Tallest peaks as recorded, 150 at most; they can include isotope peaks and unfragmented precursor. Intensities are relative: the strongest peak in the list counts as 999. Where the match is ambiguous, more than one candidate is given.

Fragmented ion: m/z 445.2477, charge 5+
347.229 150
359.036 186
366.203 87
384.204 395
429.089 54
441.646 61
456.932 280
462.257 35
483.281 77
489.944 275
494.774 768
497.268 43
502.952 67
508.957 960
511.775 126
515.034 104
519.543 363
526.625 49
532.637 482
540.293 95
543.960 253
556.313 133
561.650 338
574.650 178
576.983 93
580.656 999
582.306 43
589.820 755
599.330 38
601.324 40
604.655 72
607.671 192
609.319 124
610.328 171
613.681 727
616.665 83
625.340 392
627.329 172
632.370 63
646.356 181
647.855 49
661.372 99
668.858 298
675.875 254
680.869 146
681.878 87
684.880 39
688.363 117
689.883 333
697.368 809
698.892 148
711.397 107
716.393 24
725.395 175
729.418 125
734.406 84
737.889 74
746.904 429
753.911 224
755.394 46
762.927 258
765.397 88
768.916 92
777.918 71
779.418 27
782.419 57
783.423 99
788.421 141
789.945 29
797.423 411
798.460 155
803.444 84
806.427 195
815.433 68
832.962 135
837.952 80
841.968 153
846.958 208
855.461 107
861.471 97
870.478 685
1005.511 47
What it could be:
1. FVHVGSAGVTRPERPGLDLSK (very strong)
Molecular formula: C98H160N30O29
Calculated monoisotopic mass: 2221.1967 Da
Precursor error: +2.4 ppm
Explained intensity: 47%
Bonds covered: 12 of 20
Measured neutral mass: 2221.202 Da
Order not fixed by the main ion series: F1-H3, T10-R11, P12-R14, G16-L17, L19-K21
Interpreted peaks: y17^3 580.656 | y14^3 508.957 | y18^3 613.681 | y17^2 870.478 | y15^3 532.637 | b3 384.204 | y16^3 561.650 | y12^3 456.932 | y13^3 489.944 | y14^2 762.927 | y12-H2O^2 675.875 | y14-H2O^2 753.911 | b6 627.329 | y15^2 798.460 | y16^2 841.968 | y3 347.229 | y16-H2O^2 832.962 | b11^2 556.313 | y7 729.418 | b6-H2O 609.319 | y7-H2O 711.397 | y17-H2O^2 861.471 | b5 540.293 | y13^2 734.406 | b4 483.281 | b16-H2O^2 815.433 | y6 632.370 | parent-H2O^5 441.646 | b8 755.394 | y12^2 684.880 | a6 599.330 | y4 462.257 | y15-NH3^2 789.945

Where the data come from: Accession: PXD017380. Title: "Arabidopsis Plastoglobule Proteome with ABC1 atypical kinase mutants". The sample was sourced from Arabidopsis thaliana. Thylakoids pelleted from leaf homogenate; plastoglobules released by sonication and floated on sucrose, lyophilized; SDS-PAGE, lanes cut into 7 or 9 slices, in-gel trypsin digestion; label-free nano-LC-MS/MS on Q Exactive. The sample: strain: Col-0; time: 2.5 weeks growth; medium: soil, 16 hour photoperiod. Proteolytic enzyme: trypsin. Data were collected on Q Exactive.